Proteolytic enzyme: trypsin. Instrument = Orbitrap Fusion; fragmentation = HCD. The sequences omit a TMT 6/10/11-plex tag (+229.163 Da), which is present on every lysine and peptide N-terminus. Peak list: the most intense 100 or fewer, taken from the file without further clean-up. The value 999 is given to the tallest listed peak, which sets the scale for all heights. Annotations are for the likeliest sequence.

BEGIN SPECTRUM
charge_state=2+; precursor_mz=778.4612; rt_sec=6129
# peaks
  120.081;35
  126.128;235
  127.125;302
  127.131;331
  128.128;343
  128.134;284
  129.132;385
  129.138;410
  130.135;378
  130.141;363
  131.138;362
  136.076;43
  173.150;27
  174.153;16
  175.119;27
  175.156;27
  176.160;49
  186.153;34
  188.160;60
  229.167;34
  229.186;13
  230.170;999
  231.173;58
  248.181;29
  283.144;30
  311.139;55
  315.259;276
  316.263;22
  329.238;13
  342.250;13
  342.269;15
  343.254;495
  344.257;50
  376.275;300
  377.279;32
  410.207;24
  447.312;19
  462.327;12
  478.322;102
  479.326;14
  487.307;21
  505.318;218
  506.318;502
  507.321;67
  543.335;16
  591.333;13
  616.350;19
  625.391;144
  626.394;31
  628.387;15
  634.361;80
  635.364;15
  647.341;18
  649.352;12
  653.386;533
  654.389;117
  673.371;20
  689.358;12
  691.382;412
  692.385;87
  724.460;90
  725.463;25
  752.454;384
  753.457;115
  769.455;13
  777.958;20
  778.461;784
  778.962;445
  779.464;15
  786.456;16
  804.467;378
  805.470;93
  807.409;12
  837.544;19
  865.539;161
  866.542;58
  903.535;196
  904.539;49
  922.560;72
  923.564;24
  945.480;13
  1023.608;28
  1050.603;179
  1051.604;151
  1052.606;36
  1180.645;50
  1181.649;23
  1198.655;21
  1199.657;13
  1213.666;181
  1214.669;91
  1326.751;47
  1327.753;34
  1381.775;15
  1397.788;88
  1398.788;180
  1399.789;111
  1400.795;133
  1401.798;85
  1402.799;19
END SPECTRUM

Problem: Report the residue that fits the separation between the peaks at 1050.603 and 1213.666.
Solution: Subtraction gives 163.063, which matches the residue mass of tyrosine (Y) (163.063).

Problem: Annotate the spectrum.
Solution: 230.170 tag ion | 778.461 parent²⁺ | 653.386 b_3 | 506.318 b_2 | 343.254 b_1 | 778.962 parent²⁺ isotope | 691.382 y_4 | 129.138 tag reporter | 129.132 tag reporter | 752.454 b_4 | 130.135 tag reporter | 804.467 y_5 | 130.141 tag reporter | 131.138 tag reporter | 128.128 tag reporter | 127.131 tag reporter | 127.125 tag reporter | 376.275 y_1 | 128.134 tag reporter | 315.259 a_1 | 126.128 tag reporter | 505.318 y_2 | 903.535 y_6 | 1213.666 y_8 | 1050.603 y_7 | 865.539 b_5 | 1051.604 y_7 isotope | 625.391 a_3 | 654.389 b_3 isotope | 753.457 b_4 isotope | 478.322 a_2 | 805.470 y_5 isotope | 1214.669 y_8 isotope | 724.460 a_4 | 692.385 y_4 isotope | 634.361 y_3 | 922.560 b_6 | 507.321 b_2 isotope | 231.173 tag ion isotope | 866.542 b_5 isotope | 311.139 internal YF | 344.257 b_1 isotope | 1180.645 b_8 | 904.539 y_6 isotope | 136.076 Y immonium | 1052.606 y_7 2nd isotope | 120.081 F immonium | 377.279 y_1 isotope | 626.394 a_3 isotope | 283.144 internal YF-CO | 725.463 a_4 isotope | 410.207 internal YFV | 923.564 b_6 isotope | 1181.649 b_8 isotope | 316.263 a_1 isotope | 487.307 y_2-H2O | 673.371 y_4-H2O | 616.350 y_3-H2O | 837.544 a_5 | 786.456 y_5-H2O | 635.364 y_3 isotope | 779.464 parent²⁺ 2nd isotope | 479.326 a_2 isotope | 769.455 parent-H2O²⁺

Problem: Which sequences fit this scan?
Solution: LYFVLGEEK - confident

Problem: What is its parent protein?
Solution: CLIP-associating protein (chb, Q9NBD7), residues 1440 to 1448.

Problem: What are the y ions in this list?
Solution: y1, y2, y3, y4, y5, y6, y7 and y8.